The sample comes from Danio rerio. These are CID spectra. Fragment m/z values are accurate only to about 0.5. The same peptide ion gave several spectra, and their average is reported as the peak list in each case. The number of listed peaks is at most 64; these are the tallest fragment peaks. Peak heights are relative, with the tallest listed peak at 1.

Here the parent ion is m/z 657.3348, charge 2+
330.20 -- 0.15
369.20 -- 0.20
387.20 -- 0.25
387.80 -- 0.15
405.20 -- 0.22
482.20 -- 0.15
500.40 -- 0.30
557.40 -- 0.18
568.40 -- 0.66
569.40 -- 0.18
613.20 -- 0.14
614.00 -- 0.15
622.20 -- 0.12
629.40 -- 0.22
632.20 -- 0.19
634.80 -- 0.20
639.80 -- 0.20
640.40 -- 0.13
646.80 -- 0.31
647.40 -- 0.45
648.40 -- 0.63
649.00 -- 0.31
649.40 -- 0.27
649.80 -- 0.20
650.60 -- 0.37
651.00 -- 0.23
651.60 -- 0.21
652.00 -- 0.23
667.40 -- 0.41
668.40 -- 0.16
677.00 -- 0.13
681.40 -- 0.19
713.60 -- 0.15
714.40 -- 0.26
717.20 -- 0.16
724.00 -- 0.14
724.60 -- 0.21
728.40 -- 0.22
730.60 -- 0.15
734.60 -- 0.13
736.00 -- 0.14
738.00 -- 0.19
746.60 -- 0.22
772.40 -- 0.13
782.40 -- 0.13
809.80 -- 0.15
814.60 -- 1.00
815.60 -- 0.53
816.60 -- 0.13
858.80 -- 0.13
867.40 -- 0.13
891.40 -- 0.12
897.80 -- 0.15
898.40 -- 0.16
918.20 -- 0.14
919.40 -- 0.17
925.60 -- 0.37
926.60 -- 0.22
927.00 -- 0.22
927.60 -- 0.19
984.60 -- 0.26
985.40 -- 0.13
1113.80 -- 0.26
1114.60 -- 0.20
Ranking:
#1 SLEGLFVYEEK (99%)
PTMs: none; Bonds covered: 8 of 10; Order not fixed by the main ion series: E9-K11
Peak annotations: 330.20 is b3 | 369.20 is b4-H2O | 387.20 is b4 | 405.20 is y3 | 500.40 is b5 | 557.40 is y9++ | 568.40 is y4 | 569.40 is y4 13C | 614.00 is y10++ | 629.40 is b6-H2O | 647.40 is b6 | 648.40 is precursor-H2O++ | 667.40 is y5 | 668.40 is y5 13C | 728.40 is b7-H2O | 746.60 is b7 | 814.60 is y6 | 815.60 is y6 13C | 984.60 is y8 | 985.40 is y8 13C | 1113.80 is y9